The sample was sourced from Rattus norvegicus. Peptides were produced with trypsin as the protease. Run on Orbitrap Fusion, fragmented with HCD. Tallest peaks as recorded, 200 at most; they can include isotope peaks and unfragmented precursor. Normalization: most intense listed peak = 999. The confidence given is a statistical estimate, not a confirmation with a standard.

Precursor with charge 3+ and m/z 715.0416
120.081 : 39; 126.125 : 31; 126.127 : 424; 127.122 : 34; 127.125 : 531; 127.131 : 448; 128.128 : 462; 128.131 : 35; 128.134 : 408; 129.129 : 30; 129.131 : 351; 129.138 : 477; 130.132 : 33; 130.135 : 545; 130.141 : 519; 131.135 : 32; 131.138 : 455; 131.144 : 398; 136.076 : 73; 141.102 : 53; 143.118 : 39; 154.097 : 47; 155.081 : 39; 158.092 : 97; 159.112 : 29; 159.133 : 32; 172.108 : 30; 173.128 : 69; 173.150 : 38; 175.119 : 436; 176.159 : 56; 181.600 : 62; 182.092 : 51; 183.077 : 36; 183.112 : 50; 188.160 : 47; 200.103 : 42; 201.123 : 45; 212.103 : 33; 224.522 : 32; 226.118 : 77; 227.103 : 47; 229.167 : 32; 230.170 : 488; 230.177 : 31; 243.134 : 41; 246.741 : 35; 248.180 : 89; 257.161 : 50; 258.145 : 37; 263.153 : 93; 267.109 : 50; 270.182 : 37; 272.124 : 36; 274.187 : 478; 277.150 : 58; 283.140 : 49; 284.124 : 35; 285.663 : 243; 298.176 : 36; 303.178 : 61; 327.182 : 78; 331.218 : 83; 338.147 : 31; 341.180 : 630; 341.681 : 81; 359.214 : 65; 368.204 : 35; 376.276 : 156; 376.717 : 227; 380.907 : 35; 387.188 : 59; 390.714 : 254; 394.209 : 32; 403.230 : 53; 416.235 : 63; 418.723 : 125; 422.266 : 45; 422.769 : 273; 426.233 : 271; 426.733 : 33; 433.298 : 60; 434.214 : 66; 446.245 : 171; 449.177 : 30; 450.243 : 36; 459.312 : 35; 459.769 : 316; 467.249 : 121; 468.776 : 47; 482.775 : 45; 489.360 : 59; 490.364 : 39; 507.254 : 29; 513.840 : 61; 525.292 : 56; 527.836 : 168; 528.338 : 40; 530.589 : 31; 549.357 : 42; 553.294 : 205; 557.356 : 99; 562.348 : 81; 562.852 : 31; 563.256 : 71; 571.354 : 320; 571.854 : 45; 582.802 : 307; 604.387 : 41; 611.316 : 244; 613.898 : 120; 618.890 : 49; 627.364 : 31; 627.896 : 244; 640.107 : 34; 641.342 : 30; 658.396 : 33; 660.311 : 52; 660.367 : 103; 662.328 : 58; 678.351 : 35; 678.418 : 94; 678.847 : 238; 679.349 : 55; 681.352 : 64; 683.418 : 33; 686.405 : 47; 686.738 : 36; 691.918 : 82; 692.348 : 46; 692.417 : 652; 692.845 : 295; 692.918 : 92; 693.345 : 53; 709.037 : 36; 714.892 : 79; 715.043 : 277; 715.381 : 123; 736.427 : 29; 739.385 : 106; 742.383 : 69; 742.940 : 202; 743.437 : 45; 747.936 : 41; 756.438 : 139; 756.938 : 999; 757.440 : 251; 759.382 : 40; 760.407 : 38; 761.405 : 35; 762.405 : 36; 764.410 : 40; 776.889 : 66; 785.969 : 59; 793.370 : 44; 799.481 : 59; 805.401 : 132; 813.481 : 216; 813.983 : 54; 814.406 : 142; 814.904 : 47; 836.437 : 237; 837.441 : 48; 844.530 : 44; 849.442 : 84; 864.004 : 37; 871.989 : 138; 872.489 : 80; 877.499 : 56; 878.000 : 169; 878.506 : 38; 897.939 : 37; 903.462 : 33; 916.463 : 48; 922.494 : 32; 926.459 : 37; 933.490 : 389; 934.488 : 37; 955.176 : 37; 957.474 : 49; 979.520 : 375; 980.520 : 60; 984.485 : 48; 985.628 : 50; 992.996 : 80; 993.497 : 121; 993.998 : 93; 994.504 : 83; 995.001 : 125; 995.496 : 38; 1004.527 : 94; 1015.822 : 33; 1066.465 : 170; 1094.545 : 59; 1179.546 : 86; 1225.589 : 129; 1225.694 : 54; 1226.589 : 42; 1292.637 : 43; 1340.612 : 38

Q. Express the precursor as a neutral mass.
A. 2142.103 Da, obtained as 3 × (m/z − 1.00728).

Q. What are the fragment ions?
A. 175.119 = y1, 274.187 = y2, 403.230 = y3, 660.367 = y6, 922.494 = y8, 979.520 = y9, 1094.545 = y10, 1225.589 = y11, 1340.612 = y12, 849.442 = y13 2+, 331.218 = b1, 446.245 = b2, 459.769 = b4 2+, 525.292 = b5 2+, 582.802 = b6 2+, 611.316 = b7 2+, 692.845 = b8 2+, 742.383 = b9 2+, 814.406 = b11 2+, 158.092 = y1-NH3, 257.161 = y2-NH3, 776.889 = b10-H2O 2+, 805.401 = b11-H2O 2+, 926.459 = b13-H2O 2+, 709.037 = precursor-H2O 3+, 715.043 = precursor 3+, 258.145 = int SGL, 387.188 = int SGLE, 136.076 = Y immonium, 230.170 = cleaved tag, 126.125 = reporter ion, 126.127 = reporter ion, 127.122 = reporter ion, 127.125 = reporter ion, 127.131 = reporter ion, 128.128 = reporter ion, 128.131 = reporter ion, 128.134 = reporter ion, 129.129 = reporter ion, 129.131 = reporter ion, 129.138 = reporter ion, 130.132 = reporter ion, 130.135 = reporter ion, 130.141 = reporter ion, 131.135 = reporter ion, 131.138 = reporter ion, 131.144 = reporter ion, 693.345 = b8 2+ isotope, 715.381 = precursor 3+ isotope, 814.904 = b11 2+ isotope, 980.520 = y9 isotope, 1226.589 = y11 isotope

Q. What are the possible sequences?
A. (tmt)-TDK(tmt)DMDGYVSGLEVR (confidence 0.99)
Probably co-isolated: (tmt)-EGHQVALLSGEMMVEQR, 3+, precursor 715.03. Ions: 303.178 = y2, 416.235 = b2, 553.294 = b3, 662.328 = y5, 681.352 = b4, 793.370 = y6, 1066.465 = y9, 1179.546 = y10, 1292.637 = y11